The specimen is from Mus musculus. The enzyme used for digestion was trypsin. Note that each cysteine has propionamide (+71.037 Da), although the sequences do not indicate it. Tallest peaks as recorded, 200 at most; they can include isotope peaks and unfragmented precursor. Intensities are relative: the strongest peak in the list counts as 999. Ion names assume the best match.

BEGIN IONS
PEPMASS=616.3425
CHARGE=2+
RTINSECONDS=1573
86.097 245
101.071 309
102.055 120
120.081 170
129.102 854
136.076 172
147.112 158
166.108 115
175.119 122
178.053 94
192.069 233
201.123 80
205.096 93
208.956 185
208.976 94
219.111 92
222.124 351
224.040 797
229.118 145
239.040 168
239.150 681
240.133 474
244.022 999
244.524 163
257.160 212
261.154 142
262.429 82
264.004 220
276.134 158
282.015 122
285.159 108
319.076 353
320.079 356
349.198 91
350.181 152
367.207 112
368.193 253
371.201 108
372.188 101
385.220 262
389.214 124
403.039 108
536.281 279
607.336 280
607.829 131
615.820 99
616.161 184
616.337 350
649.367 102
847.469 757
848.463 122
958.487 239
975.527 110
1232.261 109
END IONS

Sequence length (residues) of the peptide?
10 residues in total.

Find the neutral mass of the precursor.
The neutral mass is 1230.670 Da, from (m/z − 1.00728) × 2.

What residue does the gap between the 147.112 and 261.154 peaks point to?
A difference of 114.042 is observed; it matches asparagine (N), residue mass 114.043.

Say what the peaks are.
147.112  y1 +K
261.154  y2 +N
389.214  y3 +Q
536.281  y4 +F
649.367  y5 +I
847.469  y7 +PT
975.527  y8 +Q
257.160  b2 +QK
385.220  b3 +Q
129.102  y1-H2O
371.201  y3-H2O
372.188  y3-NH3
958.487  y8-NH3
239.150  b2-H2O
240.133  b2-NH3
367.207  b3-H2O
368.193  b3-NH3
101.071  a1
607.336  precursor-H2O++
607.829  precursor-NH3++
276.134  int FQ
86.097  immonium L/I
120.081  immonium F

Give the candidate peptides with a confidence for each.
1. QKQPTIFQNK	0.99

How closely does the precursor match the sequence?
The calculated m/z comes out at 616.3433, for an error of -1.3 ppm.

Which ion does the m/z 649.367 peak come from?
m/z 649.367: y5, the last 5 residues (IFQNK), charge 1+.

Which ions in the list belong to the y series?
y1, y2, y3, y4, y5, y7 and y8.